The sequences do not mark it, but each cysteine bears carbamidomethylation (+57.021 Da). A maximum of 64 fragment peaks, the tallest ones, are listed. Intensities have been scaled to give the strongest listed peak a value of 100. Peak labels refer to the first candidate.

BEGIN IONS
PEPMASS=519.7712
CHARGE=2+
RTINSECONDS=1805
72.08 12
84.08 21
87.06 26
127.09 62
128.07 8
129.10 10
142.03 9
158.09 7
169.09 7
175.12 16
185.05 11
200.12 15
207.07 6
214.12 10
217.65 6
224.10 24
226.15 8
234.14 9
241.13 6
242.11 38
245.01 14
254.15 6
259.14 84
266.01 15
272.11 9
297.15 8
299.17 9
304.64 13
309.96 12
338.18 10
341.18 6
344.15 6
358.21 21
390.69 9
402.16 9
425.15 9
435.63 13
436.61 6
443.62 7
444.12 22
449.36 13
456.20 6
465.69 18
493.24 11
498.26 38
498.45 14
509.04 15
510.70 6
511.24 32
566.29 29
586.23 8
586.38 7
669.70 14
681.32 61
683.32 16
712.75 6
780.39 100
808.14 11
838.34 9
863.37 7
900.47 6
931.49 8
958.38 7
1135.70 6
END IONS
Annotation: y6 at 780.39; b2 at 259.14; y5 at 681.32; b2-NH3 at 242.11; prec-NH3^2 at 511.24; y4 at 566.29; b3 at 358.21; b6-H2O at 683.32; y1 at 175.12; imm(V) at 72.08; y2 at 338.18; y6^2 at 390.69; y1-NH3 at 158.09; b2-H2O at 241.13; b4-NH3 at 456.20; b3-NH3 at 341.18
Candidates:
1. SK(+43.01)VDEVYR: 0.65
2. (+43.01)-SKVDEVYR: 0.25
Positional isomers that this scan does not fully resolve.
Source protein: proline dehydrogenase (yusM, I3R3V4); Taxon: Haloferax mediterranei; Measured neutral mass: 1037.528 Da

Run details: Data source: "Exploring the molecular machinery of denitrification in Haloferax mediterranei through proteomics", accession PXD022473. Sample: Haloferax mediterranei ATCC 33500. The proteins underwent trypsin digestion. Fragmentation mode: CID.